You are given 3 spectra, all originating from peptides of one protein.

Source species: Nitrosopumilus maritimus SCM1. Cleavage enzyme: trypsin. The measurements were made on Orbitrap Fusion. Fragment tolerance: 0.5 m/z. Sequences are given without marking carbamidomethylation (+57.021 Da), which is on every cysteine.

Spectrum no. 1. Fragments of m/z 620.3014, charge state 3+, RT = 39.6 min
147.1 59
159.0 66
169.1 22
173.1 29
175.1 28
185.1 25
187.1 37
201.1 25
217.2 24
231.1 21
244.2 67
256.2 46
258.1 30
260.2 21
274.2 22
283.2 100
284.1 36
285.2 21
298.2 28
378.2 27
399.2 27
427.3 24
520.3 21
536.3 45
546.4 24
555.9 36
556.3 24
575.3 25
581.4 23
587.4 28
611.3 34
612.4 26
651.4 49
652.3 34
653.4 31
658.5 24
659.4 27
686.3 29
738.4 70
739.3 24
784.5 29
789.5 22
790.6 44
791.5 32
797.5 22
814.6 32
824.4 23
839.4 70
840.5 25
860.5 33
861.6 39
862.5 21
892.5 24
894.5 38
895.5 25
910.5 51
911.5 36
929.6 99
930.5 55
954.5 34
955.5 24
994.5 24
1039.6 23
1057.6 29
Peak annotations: 536.3: y6, 651.4: y7, 738.4: y8, 839.4: y9, 910.5: y10, 1057.6: y11, 175.1: b2, 274.2: b3, 892.5: y10-H2O, 1039.6: y11-H2O, 520.3: y11-H2O 2+, 256.2: b3-H2O, 147.1: y1 or a2, 784.5: b8-H2O or y16-H2O 2+, 159.0: immonium W, 739.3: y8 13C, 840.5: y9 13C, 911.5: y10 13C
Likeliest peptide: SSVAWLSAFATSDSGTSGK
Conf.: 0.99

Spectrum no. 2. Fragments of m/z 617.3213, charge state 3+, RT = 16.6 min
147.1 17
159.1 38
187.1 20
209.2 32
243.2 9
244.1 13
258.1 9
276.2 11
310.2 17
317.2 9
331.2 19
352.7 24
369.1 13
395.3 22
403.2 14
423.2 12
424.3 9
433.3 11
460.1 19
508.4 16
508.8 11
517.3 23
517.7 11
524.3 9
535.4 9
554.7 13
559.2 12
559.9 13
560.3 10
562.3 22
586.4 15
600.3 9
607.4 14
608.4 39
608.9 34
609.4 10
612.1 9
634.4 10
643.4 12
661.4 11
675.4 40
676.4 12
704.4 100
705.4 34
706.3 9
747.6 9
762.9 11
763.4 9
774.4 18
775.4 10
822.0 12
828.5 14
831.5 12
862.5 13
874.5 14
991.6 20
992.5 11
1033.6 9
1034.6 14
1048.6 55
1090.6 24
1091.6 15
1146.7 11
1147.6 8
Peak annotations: 147.1: y1, 607.4: y5, 704.4: y6, 352.7: y6 2+, 874.5: y8, 1090.6: y10, 209.2: b2, 423.2: b4, 524.3: b5, 661.4: b6, 331.2: b6 2+, 1033.6: b10, 517.3: b10 2+, 1146.7: b11, 643.4: b6-H2O, 395.3: a4, 310.2: y2 or b3, 705.4: y6 13C, 1091.6: y10 13C, 1147.6: b11 13C
Likeliest peptide: AHTLTHVSEGIPPAEYK
Conf.: 0.98

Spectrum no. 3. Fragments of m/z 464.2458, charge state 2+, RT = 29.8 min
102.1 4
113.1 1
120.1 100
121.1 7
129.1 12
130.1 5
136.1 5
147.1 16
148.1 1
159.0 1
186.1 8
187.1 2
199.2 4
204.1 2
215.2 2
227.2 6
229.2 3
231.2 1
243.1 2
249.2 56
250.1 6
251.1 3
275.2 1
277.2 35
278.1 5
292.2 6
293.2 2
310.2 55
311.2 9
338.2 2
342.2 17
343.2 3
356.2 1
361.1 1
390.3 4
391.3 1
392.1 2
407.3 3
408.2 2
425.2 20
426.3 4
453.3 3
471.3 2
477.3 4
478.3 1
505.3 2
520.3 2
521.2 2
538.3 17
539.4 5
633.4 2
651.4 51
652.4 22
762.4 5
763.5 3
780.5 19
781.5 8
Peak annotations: 147.1: y1, 310.2: y2, 425.2: y3, 538.3: y4, 651.4: y5, 780.5: y6, 277.2: b2, 390.3: b3, 781.5: b6, 129.1: y1-H2O, 292.2: y2-H2O, 407.3: y3-H2O, 762.4: y6-H2O, 249.2: a2, 136.1: immonium Y, 391.3: b3 13C, 426.3: y3 13C, 539.4: y4 13C, 652.4: y5 13C
Likeliest peptide: FELLDYK
Conf.: 0.99

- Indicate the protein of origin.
  Peptidase (Nmar_0467, A9A177).

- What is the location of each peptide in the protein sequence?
  SSVAWLSAFATSDSGTSGK (107-125), AHTLTHVSEGIPPAEYK (189-205), FELLDYK (206-212).

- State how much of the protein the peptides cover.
  43 of 473 residues covered (9%).